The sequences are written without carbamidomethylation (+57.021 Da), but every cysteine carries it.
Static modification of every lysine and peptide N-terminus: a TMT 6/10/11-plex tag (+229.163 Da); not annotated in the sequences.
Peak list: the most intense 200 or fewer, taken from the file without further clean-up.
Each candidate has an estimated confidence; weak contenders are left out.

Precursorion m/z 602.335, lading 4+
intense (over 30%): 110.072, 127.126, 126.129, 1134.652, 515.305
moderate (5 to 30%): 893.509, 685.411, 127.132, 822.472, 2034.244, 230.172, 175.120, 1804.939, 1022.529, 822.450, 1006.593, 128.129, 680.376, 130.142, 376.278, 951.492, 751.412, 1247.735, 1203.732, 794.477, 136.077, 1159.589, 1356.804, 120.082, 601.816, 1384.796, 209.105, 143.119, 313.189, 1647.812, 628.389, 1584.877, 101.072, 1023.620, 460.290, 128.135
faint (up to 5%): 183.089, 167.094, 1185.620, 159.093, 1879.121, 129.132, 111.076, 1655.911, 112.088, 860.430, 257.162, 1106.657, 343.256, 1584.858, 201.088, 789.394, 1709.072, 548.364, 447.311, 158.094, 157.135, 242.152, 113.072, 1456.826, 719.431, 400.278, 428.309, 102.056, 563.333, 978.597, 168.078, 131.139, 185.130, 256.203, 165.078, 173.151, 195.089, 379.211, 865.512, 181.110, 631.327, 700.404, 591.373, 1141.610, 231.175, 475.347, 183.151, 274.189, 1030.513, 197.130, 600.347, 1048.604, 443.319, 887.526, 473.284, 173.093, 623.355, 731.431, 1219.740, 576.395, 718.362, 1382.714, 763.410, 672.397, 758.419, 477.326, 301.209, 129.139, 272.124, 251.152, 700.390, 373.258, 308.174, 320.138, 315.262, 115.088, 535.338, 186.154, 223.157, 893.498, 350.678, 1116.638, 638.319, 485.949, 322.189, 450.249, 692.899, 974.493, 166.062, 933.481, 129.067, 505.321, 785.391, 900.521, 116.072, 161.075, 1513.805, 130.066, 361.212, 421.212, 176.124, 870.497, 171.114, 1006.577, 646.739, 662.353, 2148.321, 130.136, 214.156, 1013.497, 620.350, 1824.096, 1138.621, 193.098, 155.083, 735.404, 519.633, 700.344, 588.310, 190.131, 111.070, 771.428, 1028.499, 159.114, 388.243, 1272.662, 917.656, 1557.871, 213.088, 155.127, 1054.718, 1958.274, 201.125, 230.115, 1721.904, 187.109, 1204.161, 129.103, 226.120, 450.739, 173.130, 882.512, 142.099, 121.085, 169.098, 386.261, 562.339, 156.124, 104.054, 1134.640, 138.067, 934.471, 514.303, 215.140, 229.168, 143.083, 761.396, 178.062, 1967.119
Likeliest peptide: LGDIGHAIQIHAEAAGYSVVR 99%
Molecular formula: C104[13C]4H173N30[15N]O31
Theoretical neutral mass: 2405.3018 Da
Intensity explained: 73%
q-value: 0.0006
Source protein: Methionine aminopeptidase (map, Q0KA15)
Position in protein: 151-171
Protein's organism: Cupriavidus necator
Stretches of unproven order: none
Assigned peaks:
mz,ion
101.072,immonium Q
102.056,immonium E
110.072,immonium H
111.076,immonium H iso1
112.088,immonium R-17
115.088,int. AA-28
126.129,reporter
127.126,reporter
127.132,reporter
128.129,reporter
128.135,reporter
129.067,int. AG
129.132,reporter
129.139,reporter
130.136,reporter
130.142,reporter
131.139,reporter
136.077,immonium Y
143.083,int. AA
143.119,int. IG-28
157.135,int. AI-28
158.094,y1-17
159.114,int. SV-28
167.094,int. GH-28
169.098,int. SV-18
171.114,int. IG
173.093,int. AE-28
175.120,y1
176.124,y1 iso1
181.110,int. HA-28
185.130,int. AI
187.109,int. SV
195.089,int. GH
201.088,int. AE
209.105,int. HA
214.156,int. IQ-28
223.157,int. IH-28
230.172,cleaved tag
231.175,cleaved tag iso1
242.152,int. IQ
251.152,int. IH
257.162,y2-17
272.124,int. AEA
274.189,y2
308.174,int. IGH
313.189,int. AIQ
315.262,a1
322.189,int. HAI
343.256,b1
373.258,y3
379.211,int. QIH
400.278,b2
450.249,int. HAIQ
460.290,y4
485.949,b12(3+)
515.305,b3
623.355,y5
628.389,b4
680.376,y6
685.411,b5
692.899,b11(2+)
751.412,y7
794.477,a6
822.450,y8
822.472,b6
865.512,a7
893.509,b7
933.481,y9-18
934.471,y9-17
951.492,y9
978.597,a8
1006.593,b8
1022.529,y10
1106.657,a9
1116.638,b9-18
1134.652,b9
1159.589,y11
1219.740,a10
1247.735,b10
1356.804,a11
1382.714,y13-18
1384.796,b11
1513.805,y14
1584.858,y15
1584.877,b13
1655.911,b14
1721.904,y16

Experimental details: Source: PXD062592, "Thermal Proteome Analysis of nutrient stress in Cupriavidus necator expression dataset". The sample was taken from Cupriavidus necator H16. Experimental condition: strain: H16; material: cells. Proteins were digested with trypsin. Acquisition was done on Q Exactive. Multiply charged fragments may be listed at their singly charged m/z, since the data were charge-deconvoluted.